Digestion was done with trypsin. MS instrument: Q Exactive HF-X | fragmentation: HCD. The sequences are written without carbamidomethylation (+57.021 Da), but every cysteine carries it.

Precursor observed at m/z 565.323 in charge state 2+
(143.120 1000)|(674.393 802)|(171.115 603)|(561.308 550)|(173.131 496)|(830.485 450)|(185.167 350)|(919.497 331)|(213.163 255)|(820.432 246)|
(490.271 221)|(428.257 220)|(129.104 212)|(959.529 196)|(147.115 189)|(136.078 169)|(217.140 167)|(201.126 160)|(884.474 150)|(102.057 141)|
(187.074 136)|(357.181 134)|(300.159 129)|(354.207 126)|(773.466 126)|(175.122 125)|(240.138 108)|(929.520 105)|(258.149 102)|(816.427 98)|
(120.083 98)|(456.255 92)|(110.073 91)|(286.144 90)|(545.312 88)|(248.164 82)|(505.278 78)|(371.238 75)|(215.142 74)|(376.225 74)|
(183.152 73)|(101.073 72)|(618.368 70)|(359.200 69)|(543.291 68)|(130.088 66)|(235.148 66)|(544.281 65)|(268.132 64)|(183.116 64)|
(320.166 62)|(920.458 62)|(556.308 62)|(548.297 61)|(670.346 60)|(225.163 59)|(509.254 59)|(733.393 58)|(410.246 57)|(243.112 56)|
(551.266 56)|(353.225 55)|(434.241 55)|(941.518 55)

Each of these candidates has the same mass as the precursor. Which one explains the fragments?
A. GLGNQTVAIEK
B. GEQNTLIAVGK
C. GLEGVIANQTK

C - GLEGVIANQTK.

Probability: 99%
Peak labels: 101.073 -> immonium Q, 102.057 -> immonium E, 129.104 -> y1-H2O, 130.088 -> y1-NH3, 143.120 -> a2, 147.115 -> y1, 171.115 -> b2, 185.167 -> int(VI-CO), 187.074 -> int(EG), 213.163 -> int(VI), 243.112 -> int(NQ), 248.164 -> y2, 268.132 -> int(EGV-H2O), 286.144 -> int(EGV), 300.159 -> b3, 357.181 -> b4, 359.200 -> y3-NH3, 376.225 -> y3, 428.257 -> a5, 456.255 -> b5, 490.271 -> y4, 543.291 -> y5-H2O, 544.281 -> y5-NH3, 561.308 -> y5, 674.393 -> y6, 773.466 -> y7, 830.485 -> y8, 941.518 -> y9-H2O, 959.529 -> y9